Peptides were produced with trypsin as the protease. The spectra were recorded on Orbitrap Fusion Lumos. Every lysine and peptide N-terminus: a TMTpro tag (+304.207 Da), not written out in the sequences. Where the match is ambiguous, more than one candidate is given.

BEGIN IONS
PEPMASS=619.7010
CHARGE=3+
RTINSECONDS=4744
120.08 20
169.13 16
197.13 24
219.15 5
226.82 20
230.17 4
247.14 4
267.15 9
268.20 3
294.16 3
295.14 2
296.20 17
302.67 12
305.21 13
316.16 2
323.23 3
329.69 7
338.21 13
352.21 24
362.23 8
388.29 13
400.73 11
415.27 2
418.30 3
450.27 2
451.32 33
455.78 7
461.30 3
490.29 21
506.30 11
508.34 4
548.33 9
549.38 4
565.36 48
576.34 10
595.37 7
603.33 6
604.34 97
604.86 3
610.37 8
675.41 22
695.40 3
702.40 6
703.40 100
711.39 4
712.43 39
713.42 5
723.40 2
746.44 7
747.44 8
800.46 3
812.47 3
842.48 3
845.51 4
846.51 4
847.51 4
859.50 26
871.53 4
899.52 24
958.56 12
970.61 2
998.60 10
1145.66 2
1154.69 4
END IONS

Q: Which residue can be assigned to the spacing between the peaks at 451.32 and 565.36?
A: The interval measures 114.04 and matches asparagine (N), residue mass 114.04.

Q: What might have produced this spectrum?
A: GQNVPVVFFNK
Reliability: 99%

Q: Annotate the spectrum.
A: 451.32 is y1 | 565.36 is y2 | 712.43 is y3 | 859.50 is y4 | 958.56 is y5 | 1154.69 is y7 | 362.23 is b1 | 490.29 is b2 | 604.34 is b3 | 703.40 is b4 | 800.46 is b5 | 899.52 is b6 | 998.60 is b7 | 1145.66 is b8 | 695.40 is y3-NH3 | 842.48 is y4-NH3 | 576.34 is a3 | 675.41 is a4 | 871.53 is a6 | 169.13 is VP-CO internal | 197.13 is VP internal | 219.15 is VF-CO internal | 247.14 is VF internal | 267.15 is FF-CO internal | 295.14 is FF internal | 296.20 is VPV internal | 120.08 is imm F | 305.21 is whole tag

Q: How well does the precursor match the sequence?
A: The mass error is +0.3 ppm, as the calculated m/z is 619.7008.

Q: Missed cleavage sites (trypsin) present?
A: No.